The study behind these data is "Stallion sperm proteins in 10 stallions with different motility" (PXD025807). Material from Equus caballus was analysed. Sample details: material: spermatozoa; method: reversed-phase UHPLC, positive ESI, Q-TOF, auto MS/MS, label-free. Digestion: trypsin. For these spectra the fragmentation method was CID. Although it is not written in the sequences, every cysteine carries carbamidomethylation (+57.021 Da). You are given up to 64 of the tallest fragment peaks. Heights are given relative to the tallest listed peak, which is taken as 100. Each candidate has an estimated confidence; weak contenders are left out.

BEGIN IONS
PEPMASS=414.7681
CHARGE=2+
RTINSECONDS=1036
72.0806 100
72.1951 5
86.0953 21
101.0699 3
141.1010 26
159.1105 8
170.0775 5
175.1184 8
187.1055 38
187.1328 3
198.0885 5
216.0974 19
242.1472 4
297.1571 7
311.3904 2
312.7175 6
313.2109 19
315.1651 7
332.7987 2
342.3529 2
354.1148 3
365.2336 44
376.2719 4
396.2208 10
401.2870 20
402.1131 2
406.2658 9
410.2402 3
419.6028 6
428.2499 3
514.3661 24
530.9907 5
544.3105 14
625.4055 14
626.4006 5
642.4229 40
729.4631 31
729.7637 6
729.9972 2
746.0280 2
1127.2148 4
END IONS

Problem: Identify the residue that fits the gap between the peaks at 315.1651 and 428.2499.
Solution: The gap is 113.0848, which matches leucine or isoleucine (L/I), residue mass 113.0841.

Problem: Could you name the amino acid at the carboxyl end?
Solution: Arginine (R).

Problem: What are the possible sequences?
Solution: VSQLLLR (prob. 98%)

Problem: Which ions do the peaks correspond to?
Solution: 72.0806 immonium V | 86.0953 immonium L/I | 101.0699 immonium Q | 159.1105 a2 | 175.1184 y1 | 187.1055 b2 | 198.0885 SQ-H2O internal | 216.0974 SQ internal | 242.1472 QL internal | 297.1571 b3-H2O | 313.2109 y5-NH3++ | 315.1651 b3 | 365.2336 y6++ | 401.2870 y3 | 410.2402 b4-H2O | 428.2499 b4 | 514.3661 y4 | 625.4055 y5-NH3 | 642.4229 y5 | 729.4631 y6